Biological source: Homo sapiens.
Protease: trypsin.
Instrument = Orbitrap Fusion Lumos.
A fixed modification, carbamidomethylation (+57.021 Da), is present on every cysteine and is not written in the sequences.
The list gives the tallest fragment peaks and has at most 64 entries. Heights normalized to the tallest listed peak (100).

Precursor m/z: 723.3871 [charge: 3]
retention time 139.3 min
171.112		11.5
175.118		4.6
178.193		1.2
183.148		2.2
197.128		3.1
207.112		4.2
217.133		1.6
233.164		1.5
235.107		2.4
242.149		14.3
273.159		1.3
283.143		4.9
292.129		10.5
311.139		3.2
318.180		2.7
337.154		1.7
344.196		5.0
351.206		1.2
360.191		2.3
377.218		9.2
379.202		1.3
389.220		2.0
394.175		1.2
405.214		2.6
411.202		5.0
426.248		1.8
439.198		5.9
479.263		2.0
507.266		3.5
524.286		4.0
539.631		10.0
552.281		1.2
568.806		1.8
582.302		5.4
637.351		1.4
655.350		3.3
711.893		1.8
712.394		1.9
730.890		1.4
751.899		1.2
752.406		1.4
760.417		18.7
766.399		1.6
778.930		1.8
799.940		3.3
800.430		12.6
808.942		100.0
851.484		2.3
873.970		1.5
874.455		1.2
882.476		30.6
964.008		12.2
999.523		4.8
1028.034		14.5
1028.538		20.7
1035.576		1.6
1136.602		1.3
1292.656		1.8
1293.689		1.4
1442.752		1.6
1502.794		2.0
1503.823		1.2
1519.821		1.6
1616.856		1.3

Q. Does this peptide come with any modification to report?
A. No modifications to list.

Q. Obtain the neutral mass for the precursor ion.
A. Neutral mass = 3 × (m/z − 1.00728) = 2167.139 Da.

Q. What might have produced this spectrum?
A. IGAYFPPLSLEELRPYFR 0.99

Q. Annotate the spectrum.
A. b2+ 171.112, y1+ 175.118, internal-AY-CO 207.112, internal-AY 235.107, b3+ 242.149, y4-NH3++ 283.143, internal-GAY 292.129, internal-YF 311.139, a4+ 377.218, b4+ 405.214, y6++ 426.248, internal-GAYF 439.198, a5+ 524.286, b5+ 552.281, y4+ 582.302, internal-PPLSLE 637.351, y10++ 655.350, y11++ 711.893, y11++ M+1 712.394, y12-NH3++ 751.899, y12-NH3++ M+1 752.406, y12++ 760.417, y13-H2O++ 799.940, y13-NH3++ 800.430, y13++ 808.942, y6+ 851.484, y14-NH3++ 873.970, y14++ 882.476, y15++ 964.008, y16++ 999.523, y17++ 1028.034, y17++ M+1 1028.538, y10-NH3+ 1292.656, y12-NH3+ 1502.794, y12+ 1519.821

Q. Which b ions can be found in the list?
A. b2, b3, b4 and b5.

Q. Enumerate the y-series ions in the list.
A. y1, y4, y6, y10, y11, y12, y13, y14, y15, y16 and y17.